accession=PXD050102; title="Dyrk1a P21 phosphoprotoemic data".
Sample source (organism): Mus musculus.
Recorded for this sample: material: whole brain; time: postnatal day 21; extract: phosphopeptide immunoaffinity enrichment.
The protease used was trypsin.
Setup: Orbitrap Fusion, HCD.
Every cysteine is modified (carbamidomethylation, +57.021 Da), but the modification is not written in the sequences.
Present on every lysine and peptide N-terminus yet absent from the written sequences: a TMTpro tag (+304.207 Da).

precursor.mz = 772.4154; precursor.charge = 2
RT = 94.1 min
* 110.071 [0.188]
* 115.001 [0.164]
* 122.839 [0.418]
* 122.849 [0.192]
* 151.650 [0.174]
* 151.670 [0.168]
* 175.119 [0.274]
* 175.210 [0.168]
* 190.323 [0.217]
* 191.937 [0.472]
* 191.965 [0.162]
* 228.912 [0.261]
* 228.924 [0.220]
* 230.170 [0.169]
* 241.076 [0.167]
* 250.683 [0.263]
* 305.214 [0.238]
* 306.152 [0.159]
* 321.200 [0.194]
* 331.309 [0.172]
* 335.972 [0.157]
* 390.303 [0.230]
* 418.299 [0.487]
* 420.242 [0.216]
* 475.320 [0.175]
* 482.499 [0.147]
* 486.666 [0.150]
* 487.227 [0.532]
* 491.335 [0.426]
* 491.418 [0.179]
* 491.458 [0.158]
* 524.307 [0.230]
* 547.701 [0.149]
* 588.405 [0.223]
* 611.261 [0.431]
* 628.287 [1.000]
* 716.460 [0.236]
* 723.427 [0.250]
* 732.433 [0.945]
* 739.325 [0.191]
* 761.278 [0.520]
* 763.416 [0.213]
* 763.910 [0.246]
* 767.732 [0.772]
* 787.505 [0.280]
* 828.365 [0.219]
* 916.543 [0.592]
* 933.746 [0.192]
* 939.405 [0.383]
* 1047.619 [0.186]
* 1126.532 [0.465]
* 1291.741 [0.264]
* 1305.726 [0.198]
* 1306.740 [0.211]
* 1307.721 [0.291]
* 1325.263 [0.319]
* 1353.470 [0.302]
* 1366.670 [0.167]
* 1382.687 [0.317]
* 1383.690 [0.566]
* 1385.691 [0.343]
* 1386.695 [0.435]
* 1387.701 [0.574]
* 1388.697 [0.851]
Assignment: LGIQAEPLY[Phospho]R
ID confidence: confident, 99%
Close rivals: -
Mods: phosphorylation on Y9
Chemical formula: C61[13C]7H112N15[15N]2O21P
Error: +2.0 ppm
Protein match: Microtubule-associated protein 1A (Map1a, Q9QYR6)
Residues: 169-178
Species: Mus musculus
Annotation:
y4	628.287
b6	916.543
b1	418.299
y9	1126.532
y4-NH3	611.261
y7-NH3	939.405
b5	787.505
y1	175.119
prec-H3PO4 2+	723.427
whole tag	305.214
b4	716.460
a1	390.303
b3	588.405
y6	828.365
prec-H2O 2+	763.416
y5-H2O	739.325
b2	475.320